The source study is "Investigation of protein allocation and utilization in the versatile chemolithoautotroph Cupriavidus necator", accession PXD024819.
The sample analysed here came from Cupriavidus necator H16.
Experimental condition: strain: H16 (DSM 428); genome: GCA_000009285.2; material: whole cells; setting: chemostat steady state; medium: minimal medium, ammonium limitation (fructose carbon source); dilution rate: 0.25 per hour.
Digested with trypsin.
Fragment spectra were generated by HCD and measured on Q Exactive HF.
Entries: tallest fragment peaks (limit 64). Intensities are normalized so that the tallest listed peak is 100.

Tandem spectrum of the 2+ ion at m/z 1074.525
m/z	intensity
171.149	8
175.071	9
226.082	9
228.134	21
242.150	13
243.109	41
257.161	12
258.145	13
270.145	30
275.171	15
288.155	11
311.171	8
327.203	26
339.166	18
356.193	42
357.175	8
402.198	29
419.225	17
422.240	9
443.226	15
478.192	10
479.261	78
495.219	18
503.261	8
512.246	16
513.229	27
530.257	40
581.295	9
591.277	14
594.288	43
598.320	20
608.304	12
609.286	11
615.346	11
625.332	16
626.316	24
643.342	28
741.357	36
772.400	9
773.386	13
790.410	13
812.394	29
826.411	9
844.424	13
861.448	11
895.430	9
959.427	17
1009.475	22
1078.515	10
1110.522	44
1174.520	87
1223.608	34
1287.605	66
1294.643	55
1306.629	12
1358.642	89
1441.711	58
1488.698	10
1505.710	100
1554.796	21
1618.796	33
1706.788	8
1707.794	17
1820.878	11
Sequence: SSLNQLFALTNM(ox)AFDGFQK, 0.99
Modifications: oxidation on M12
Bonds covered: 15 of 18
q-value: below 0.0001
Source protein: Phasin (PHA-granule associated protein) (phaP3, Q0K9Q2)
Residues: 15-33
Observed mass: 2147.035 Da
Residues the ladder does not order: T10-N11, Q18-K19
Peak identities: {"y13": 1505.710, "y12": 1358.642, "y10": 1174.520, "y4": 479.261, "y11": 1287.605, "y13-CH4SO": 1441.711, "y12-CH4SO": 1294.643, "y10-CH4SO": 1110.522, "y5": 594.288, "internal LNQ": 356.193, "internal NQ": 243.109, "b5": 530.257, "y6": 741.357, "y11-CH4SO": 1223.608, "y14": 1618.796, "b3-H2O": 270.145, "y7": 812.394, "b4": 402.198, "b6": 643.342, "b5-NH3": 513.229, "b6-NH3": 626.316, "y9-CH4SO": 1009.475, "y14-CH4SO": 1554.796, "internal LN": 228.134, "y8": 959.427, "b5-H2O": 512.246, "b6-H2O": 625.332, "y2": 275.171, "internal SLNQ": 443.226, "y2-NH3": 258.145, "b7-NH3": 773.386, "b7": 790.410, "b8-NH3": 844.424, "internal QL": 242.150, "y2-H2O": 257.161, "b8": 861.448, "a6": 615.346, "b3": 288.155, "b2": 175.071, "b7-H2O": 772.400, "y8-CH4SO": 895.430, "y3": 422.240, "internal NQLF": 503.261}